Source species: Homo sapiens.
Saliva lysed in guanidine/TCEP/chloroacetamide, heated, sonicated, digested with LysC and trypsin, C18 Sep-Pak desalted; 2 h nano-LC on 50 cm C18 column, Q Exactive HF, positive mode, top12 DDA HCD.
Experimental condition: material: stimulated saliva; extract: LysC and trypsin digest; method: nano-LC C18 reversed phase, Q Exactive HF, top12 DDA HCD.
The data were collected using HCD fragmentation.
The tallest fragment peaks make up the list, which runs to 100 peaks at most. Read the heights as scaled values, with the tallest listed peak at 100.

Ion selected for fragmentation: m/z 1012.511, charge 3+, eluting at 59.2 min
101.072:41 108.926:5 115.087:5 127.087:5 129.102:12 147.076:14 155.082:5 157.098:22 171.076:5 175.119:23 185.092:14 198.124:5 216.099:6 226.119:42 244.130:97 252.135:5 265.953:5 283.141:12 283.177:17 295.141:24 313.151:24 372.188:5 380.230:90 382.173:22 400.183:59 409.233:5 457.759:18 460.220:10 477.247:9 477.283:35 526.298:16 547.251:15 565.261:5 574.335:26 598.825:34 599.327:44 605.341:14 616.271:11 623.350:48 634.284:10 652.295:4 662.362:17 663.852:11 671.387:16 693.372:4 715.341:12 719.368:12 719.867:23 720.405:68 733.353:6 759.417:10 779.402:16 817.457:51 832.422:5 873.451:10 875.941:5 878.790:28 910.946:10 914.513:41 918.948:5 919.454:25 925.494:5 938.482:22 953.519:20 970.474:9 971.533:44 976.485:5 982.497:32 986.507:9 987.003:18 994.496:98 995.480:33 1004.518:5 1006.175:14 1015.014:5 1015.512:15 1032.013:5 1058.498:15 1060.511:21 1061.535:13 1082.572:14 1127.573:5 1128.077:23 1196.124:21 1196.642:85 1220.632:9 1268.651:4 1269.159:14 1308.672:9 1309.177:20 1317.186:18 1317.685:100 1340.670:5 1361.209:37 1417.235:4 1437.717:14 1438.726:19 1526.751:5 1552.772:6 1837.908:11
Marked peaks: [(101.072, "immonium Q"), (127.087, "int. PG-CO"), (147.076, "y1+"), (155.082, "int. PG"), (157.098, "int. SP-CO"), (185.092, "int. SP"), (226.119, "y2-H2O+"), (244.130, "y2+"), (252.135, "int. PPG"), (283.141, "int. PQG"), (283.177, "int. PGK"), (380.230, "int. PPGK"), (409.233, "y8++"), (457.759, "y9++"), (477.247, "int. PQGPP"), (477.283, "int. PPGKP"), (526.298, "y5+"), (574.335, "int. PPPPGK"), (598.825, "y12++"), (599.327, "y12++ isotope"), (605.341, "int. PPGKPQ"), (623.350, "y6+"), (719.867, "y14++"), (720.405, "y7+"), (817.457, "y8+"), (914.513, "y9+"), (938.482, "y19++"), (971.533, "y10+"), (987.003, "y20++"), (1015.512, "y21++"), (1061.535, "b22++"), (1082.572, "y11-NH3+"), (1128.077, "y23++"), (1196.642, "y12+"), (1220.632, "y25++"), (1269.159, "y26++"), (1309.177, "y27-NH3++"), (1317.685, "y27++"), (1361.209, "y28++"), (1438.726, "y14+"), (1552.772, "y16+")]
Peptide candidates:
- SARSPPGKPQGPPPQ(+0.98)GGNQPQGPPPPPGKPQ	unlikely
- SARSPPGKPQGPPPQGGN(+0.98)QPQGPPPPPGKPQ	unlikely
- SARSPPGKPQGPPPQGGNQ(+0.98)PQGPPPPPGKPQ	unlikely
- SARSPPGKPQ(+0.98)GPPPQGGNQPQGPPPPPGKPQ	unlikely
Protein match: Basic salivary proline-rich protein 2 (PRB2, P02812); Position in protein: 234-264; Neutral mass: 3034.511 Da